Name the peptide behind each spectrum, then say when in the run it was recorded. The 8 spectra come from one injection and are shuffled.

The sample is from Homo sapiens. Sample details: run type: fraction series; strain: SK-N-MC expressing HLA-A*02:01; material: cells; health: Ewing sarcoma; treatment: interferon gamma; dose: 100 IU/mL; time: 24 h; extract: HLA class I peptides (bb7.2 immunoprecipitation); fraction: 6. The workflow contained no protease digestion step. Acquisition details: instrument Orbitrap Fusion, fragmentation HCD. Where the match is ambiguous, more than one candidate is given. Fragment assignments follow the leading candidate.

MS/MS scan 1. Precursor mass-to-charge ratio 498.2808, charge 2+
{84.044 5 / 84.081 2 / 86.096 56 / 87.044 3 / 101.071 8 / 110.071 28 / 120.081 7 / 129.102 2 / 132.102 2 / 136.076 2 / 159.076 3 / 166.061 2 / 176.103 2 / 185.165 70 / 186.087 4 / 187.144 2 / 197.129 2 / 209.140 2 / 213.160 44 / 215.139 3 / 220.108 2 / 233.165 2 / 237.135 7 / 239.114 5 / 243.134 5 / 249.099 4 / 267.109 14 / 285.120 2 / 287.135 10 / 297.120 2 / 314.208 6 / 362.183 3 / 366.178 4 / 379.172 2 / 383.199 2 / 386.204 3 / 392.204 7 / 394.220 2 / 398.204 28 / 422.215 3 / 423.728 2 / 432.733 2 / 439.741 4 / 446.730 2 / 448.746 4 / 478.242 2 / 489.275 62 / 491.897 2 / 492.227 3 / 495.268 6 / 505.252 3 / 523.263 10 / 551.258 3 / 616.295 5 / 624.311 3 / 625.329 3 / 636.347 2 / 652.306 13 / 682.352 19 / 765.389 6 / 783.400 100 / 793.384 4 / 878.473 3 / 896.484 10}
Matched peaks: y1 +L at 132.102, y3 +HE at 398.204, y5 +QV at 625.329, y6 +G at 682.352, y7 +T at 783.400, y7²⁺ at 392.204, y8 +L at 896.484, y8²⁺ at 448.746, b2 +VL at 213.160, b3 +T at 314.208, b8²⁺ at 432.733, y2-H2O at 243.134, y7-H2O at 765.389, y7-H2O²⁺ at 383.199, y8-H2O at 878.473, y8-H2O²⁺ at 439.741, b8-H2O²⁺ at 423.728, a2 at 185.165, p-H2O²⁺ at 489.275, internal-TG at 159.076, internal-GQ at 186.087, internal-LT-CO at 187.144, internal-LT-H2O at 197.129, internal-VH-CO at 209.140, internal-LT at 215.139, internal-VH at 237.135, internal-HE-CO at 239.114, internal-HE-H2O at 249.099, internal-HE at 267.109, internal-TGQ at 287.135, internal-VHE at 366.178, internal-TGQV at 386.204, internal-GQVH at 422.215, Imm-E-H2O at 84.044, Imm-L/I at 86.096, Imm-Q at 101.071, Imm-H at 110.071
Potential peptides:
#1 VLTGQVHEL 0.99
Eluted at 44.6 min

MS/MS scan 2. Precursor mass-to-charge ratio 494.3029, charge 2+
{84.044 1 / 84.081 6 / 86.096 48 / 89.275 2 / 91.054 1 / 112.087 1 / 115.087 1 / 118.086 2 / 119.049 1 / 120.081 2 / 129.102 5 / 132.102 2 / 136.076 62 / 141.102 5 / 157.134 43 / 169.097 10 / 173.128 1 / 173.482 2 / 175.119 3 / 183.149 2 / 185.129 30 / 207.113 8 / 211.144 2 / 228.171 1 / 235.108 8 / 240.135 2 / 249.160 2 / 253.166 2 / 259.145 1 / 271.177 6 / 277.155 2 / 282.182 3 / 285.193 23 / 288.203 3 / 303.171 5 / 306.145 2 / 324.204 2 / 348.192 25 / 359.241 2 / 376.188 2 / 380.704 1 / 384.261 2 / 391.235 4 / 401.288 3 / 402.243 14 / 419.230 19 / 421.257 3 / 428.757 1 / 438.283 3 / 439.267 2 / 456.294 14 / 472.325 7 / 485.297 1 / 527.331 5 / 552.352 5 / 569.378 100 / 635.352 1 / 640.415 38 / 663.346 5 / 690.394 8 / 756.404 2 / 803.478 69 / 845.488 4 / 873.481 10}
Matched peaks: y1 +L at 132.102, y2 +R at 288.203, y3 +L at 401.288, y4 +A at 472.325, y5 +P at 569.378, y5²⁺ at 285.193, y6 +A at 640.415, y7 +Y at 803.478, y7²⁺ at 402.243, b2 +AL at 185.129, b3 +Y at 348.192, b4 +A at 419.230, b8²⁺ at 428.757, y2-NH3 at 271.177, y3-NH3 at 384.261, y5-NH3 at 552.352, a2 at 157.134, a4 at 391.235, p-H2O²⁺ at 485.297, internal-AP-CO at 141.102, internal-AP at 169.097, internal-YA-CO at 207.113, internal-YA at 235.108, internal-APA at 240.135, internal-LY-CO at 249.160, internal-LY at 277.155, internal-PAL at 282.182, internal-PALR at 438.283, Imm-L/I at 86.096, Imm-R-NH3 at 112.087, Imm-Y at 136.076
Potential peptides:
#1 ALYAPALRL 0.99
Eluted at 73.3 min

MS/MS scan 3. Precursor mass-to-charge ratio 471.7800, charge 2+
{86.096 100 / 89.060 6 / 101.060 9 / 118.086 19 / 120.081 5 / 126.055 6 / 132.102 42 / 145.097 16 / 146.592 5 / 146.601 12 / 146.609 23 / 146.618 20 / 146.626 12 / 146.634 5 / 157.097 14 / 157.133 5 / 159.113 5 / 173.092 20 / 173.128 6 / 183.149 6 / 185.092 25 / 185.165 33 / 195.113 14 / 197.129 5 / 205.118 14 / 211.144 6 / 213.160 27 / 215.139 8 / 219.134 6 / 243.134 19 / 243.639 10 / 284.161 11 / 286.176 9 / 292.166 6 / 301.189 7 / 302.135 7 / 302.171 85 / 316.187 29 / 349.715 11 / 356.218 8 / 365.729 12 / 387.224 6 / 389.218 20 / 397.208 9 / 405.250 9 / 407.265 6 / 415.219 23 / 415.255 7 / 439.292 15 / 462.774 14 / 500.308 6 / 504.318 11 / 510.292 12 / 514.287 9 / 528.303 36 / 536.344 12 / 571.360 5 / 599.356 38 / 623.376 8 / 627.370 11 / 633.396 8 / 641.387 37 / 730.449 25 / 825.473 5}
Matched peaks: y1 +V at 118.086, y2 +S at 205.118, y3 +P at 302.171, y4 +I at 415.255, b2 +TA at 173.092, b3 +I at 286.176, b4 +E at 415.219, b5 +L at 528.303, b6 +I at 641.387, b8 +PS at 825.473, y3-H2O at 284.161, b4-H2O at 397.208, b5-H2O at 510.292, b6-H2O at 623.376, a2 at 145.097, a4 at 387.224, a5 at 500.308, p-H2O²⁺ at 462.774, internal-PS-CO at 157.097, internal-IP-CO at 183.149, internal-PS at 185.092, internal-IP at 211.144, internal-IE-CO at 215.139, internal-IE at 243.134, internal-IEL at 356.218, Imm-L/I at 86.096
Potential peptides:
#1 TAIELIPSV 0.99
Eluted at 91.7 min

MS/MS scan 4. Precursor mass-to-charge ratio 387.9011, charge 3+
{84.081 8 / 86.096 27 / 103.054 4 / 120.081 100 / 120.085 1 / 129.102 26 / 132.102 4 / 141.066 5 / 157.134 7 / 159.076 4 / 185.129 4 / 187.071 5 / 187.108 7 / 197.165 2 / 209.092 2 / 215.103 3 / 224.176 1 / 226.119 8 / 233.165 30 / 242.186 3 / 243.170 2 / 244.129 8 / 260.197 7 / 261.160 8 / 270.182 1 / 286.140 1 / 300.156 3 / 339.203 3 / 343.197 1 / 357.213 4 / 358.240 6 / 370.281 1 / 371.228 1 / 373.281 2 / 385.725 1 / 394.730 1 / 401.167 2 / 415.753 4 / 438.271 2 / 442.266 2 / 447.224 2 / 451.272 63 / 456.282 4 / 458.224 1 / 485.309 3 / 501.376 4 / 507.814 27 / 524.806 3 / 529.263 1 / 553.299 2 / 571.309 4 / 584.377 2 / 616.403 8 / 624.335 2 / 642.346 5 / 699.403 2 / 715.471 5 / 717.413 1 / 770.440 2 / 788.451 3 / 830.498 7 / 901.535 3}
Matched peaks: y1 +L at 132.102, y2 +K at 260.197, y3 +L at 373.281, y4 +K at 501.376, y5 +D at 616.403, y6 +V at 715.471, y6²⁺ at 358.240, y7 +D at 830.498, y7²⁺ at 415.753, y8 +A at 901.535, y8²⁺ at 451.272, y9²⁺ +L at 507.814, b2 +FL at 261.160, b4 +AD at 447.224, y2-H2O at 242.186, y2-NH3 at 243.170, y8-H2O²⁺ at 442.266, a2 at 233.165, internal-LA-CO at 157.134, internal-AD-CO at 159.076, internal-LA at 185.129, internal-AD at 187.071, internal-DV-CO at 187.108, internal-DV at 215.103, internal-DK at 244.129, internal-ADV at 286.140, internal-LAD at 300.156, internal-VDK at 343.197, internal-DKL at 357.213, internal-KLK at 370.281, internal-ADVD at 401.167, internal-VDKL at 456.282, internal-DVDK at 458.224, internal-DKLK at 485.309, Imm-K-NH3 at 84.081, Imm-L/I at 86.096, Imm-F at 120.081
Potential peptides:
#1 FLADVDKLKL 0.99
Eluted at 69.6 min

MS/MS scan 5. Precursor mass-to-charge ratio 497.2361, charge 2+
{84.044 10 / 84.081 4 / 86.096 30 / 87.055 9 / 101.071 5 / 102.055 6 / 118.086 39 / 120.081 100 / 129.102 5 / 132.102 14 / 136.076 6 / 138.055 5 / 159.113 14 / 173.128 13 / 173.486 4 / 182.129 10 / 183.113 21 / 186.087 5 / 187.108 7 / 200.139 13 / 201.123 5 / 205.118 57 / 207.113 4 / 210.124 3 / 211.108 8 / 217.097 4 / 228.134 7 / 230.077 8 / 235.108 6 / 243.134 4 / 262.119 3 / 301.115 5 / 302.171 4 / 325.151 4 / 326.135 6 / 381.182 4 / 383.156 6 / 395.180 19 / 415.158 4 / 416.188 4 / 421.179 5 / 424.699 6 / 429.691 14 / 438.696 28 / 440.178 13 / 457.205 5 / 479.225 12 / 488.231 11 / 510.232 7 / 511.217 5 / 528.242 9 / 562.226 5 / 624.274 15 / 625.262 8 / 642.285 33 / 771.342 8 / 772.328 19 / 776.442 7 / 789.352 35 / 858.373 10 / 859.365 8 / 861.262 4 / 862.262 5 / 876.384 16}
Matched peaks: y1 +V at 118.086, y2 +S at 205.118, b2 +QV at 228.134, b5 +DGG at 457.205, b6 +A at 528.242, b7 +N at 642.285, b8 +F at 789.352, b9 +S at 876.384, y2-H2O at 187.108, b2-H2O at 210.124, b2-NH3 at 211.108, b3-H2O at 325.151, b3-NH3 at 326.135, b4-NH3 at 383.156, b5-NH3 at 440.178, b6-H2O at 510.232, b6-NH3 at 511.217, b7-H2O at 624.274, b7-NH3 at 625.262, b8-H2O at 771.342, b8-NH3 at 772.328, b9-H2O at 858.373, b9-NH3 at 859.365, a1 at 101.071, a2 at 200.139, p-H2O²⁺ at 488.231, internal-AN at 186.087, internal-FS-CO at 207.113, internal-FS-H2O at 217.097, internal-DGG at 230.077, internal-FS at 235.108, internal-NF at 262.119, internal-DGGA at 301.115, Imm-Q-NH3 at 84.044, Imm-N at 87.055, Imm-F at 120.081
Potential peptides:
#1 QVDGGANFSV 0.99
Eluted at 58.9 min

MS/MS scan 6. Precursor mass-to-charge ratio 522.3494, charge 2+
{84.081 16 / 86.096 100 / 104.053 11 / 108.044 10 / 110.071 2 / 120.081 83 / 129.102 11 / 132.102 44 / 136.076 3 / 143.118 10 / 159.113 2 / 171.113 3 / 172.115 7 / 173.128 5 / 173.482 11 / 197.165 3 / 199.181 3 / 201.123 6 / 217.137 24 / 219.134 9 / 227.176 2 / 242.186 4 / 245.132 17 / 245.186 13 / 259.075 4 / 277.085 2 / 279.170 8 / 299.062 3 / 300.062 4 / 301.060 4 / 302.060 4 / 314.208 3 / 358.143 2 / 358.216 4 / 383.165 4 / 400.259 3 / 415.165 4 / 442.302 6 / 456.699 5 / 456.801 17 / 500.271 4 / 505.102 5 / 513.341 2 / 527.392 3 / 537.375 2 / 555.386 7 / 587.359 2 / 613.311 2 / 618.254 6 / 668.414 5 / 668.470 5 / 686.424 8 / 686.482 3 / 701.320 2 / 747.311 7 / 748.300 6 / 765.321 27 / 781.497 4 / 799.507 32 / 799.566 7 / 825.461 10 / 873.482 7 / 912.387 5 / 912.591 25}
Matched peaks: y1 +L at 132.102, y2 +L at 245.186, y6 at 686.482, y7 +L at 799.566, b2 +ML at 245.132, b3 +L at 358.216, b5 +KT at 587.359, b6 +V at 686.424, b7 +L at 799.507, b7²⁺ at 400.259, b8 +L at 912.591, b8²⁺ at 456.801, y2-H2O at 227.176, y6-H2O at 668.470, b6-H2O at 668.414, b7-H2O at 781.497, a2 at 217.137, p-H2O²⁺ at 513.341, internal-TV-CO at 173.128, internal-TV at 201.123, internal-LK at 242.186, internal-TVL at 314.208, internal-LKTV at 442.302, Imm-K-NH3 at 84.081, Imm-L/I at 86.096, Imm-M at 104.053
Potential peptides:
#1 MLLKTVLLL 0.99
Eluted at 95.9 min

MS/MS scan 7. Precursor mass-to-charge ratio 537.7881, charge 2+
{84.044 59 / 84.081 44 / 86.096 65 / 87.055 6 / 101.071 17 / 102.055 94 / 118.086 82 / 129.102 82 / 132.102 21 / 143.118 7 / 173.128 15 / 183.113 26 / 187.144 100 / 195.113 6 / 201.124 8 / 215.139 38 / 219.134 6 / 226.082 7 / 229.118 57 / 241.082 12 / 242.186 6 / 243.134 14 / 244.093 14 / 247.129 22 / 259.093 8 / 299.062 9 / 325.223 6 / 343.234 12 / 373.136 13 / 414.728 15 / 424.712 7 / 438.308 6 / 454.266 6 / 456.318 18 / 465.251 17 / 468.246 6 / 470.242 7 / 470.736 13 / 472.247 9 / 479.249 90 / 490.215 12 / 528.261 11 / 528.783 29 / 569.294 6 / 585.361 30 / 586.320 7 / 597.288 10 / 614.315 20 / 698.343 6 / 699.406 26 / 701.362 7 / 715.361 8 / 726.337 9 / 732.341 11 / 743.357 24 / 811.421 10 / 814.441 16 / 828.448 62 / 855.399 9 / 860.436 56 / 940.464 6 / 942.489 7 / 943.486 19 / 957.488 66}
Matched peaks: y1 +V at 118.086, y2 +E at 247.129, y4 +NE at 490.215, y6 +IE at 732.341, y7 +K at 860.436, b2 +TL at 215.139, b3 +K at 343.234, b4 +I at 456.318, b5 +E at 585.361, b6 +N at 699.406, b7 +E at 828.448, b7²⁺ at 414.728, b8 +E at 957.488, b8²⁺ at 479.249, y2-H2O at 229.118, b3-H2O at 325.223, b4-H2O at 438.308, b7-NH3 at 811.421, b8-NH3 at 940.464, b8-H2O²⁺ at 470.242, b8-NH3²⁺ at 470.736, a2 at 187.144, p-H2O²⁺ at 528.783, internal-EN-H2O at 226.082, internal-EE-H2O at 241.082, internal-LK at 242.186, internal-IE at 243.134, internal-EN at 244.093, internal-EE at 259.093, internal-ENE at 373.136, Imm-E-H2O at 84.044, Imm-K-NH3 at 84.081, Imm-L/I at 86.096, Imm-N at 87.055, Imm-E at 102.055
Potential peptides:
#1 TLKIENEEV 0.99
Eluted at 46.6 min

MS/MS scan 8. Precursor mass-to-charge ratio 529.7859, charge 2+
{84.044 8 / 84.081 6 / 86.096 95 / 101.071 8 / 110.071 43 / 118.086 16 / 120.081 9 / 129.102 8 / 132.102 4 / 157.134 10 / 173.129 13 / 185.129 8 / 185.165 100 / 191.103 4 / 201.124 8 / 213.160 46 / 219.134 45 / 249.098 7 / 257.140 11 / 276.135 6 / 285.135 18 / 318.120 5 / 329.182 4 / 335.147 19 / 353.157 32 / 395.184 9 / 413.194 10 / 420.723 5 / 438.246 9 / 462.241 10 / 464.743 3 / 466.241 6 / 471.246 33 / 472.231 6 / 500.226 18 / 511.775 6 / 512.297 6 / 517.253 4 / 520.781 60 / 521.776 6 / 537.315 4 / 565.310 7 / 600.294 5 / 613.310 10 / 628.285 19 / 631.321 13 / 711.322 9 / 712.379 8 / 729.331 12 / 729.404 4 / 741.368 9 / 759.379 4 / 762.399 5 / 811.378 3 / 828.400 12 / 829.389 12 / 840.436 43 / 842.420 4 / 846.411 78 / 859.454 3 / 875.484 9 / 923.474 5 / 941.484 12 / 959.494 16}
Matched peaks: y1 +V at 118.086, y2 +T at 219.134, y5 +HFQ at 631.321, y6 +Q at 759.379, y7 +S at 846.411, y8 +L at 959.494, b2 +VL at 213.160, b5 +SQH at 565.310, b6 +F at 712.379, b7 +Q at 840.436, b7²⁺ at 420.723, b8 +T at 941.484, b8²⁺ at 471.246, y2-H2O at 201.124, y3-H2O at 329.182, y5-H2O at 613.310, y6-H2O at 741.368, y7-H2O at 828.400, y7-NH3 at 829.389, b8-H2O at 923.474, b8-H2O²⁺ at 462.241, a2 at 185.165, a5 at 537.315, p-H2O²⁺ at 520.781, internal-HF-CO at 257.140, internal-FQ at 276.135, internal-HF at 285.135, internal-SQH-H2O at 335.147, internal-SQH at 353.157, internal-QHF at 413.194, internal-LSQH at 466.241, internal-SQHF at 500.226, Imm-Q-NH3 at 84.044, Imm-L/I at 86.096, Imm-Q at 101.071, Imm-H at 110.071, Imm-F at 120.081
Potential peptides:
#1 VLSQHFQTV 0.99
Eluted at 44.8 min